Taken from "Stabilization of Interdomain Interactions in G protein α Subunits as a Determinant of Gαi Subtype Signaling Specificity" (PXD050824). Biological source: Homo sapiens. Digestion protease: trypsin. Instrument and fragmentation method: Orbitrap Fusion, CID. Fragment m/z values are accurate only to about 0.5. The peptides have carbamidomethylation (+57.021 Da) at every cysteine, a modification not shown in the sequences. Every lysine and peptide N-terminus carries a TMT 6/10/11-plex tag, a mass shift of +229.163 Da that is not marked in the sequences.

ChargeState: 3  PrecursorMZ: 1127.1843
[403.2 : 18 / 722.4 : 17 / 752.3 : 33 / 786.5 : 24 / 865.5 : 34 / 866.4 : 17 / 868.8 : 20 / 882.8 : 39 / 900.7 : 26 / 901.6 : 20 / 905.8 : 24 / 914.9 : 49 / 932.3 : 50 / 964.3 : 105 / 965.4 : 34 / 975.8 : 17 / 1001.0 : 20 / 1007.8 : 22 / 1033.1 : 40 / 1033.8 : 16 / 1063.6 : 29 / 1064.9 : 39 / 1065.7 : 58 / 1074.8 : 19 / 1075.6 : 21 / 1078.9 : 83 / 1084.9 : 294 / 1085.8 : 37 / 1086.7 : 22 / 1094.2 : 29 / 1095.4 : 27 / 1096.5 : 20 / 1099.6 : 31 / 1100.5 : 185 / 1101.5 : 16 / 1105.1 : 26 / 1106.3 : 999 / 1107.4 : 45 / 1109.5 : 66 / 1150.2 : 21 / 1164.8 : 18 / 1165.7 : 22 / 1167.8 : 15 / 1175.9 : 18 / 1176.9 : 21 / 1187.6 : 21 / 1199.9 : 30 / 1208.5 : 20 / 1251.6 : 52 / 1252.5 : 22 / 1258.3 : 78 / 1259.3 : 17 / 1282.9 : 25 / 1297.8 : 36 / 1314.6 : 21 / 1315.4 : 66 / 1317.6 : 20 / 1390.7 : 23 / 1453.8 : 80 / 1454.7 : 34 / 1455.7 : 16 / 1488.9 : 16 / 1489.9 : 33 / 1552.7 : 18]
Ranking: {"M[Dioxidation]FFDAELSQMQTHVSDTSVVLSM[Oxidation]DNNR": "long shot", "MFFDAELSQM[Dioxidation]QTHVSDTSVVLSM[Oxidation]DNNR": "long shot"}
Labelled peaks (first sequence): y6 (752.3), y7 (865.5), y7 M+1 (866.4), y8 or b14++ (964.3), b15++ (1007.8), y9 (1063.6), b17-H2O++ (1106.3), b19++ (1208.5), y11 (1251.6), y11 M+1 (1252.5), b20++ (1258.3), b21++ (1314.6), y13 (1453.8), y13 M+1 (1454.7)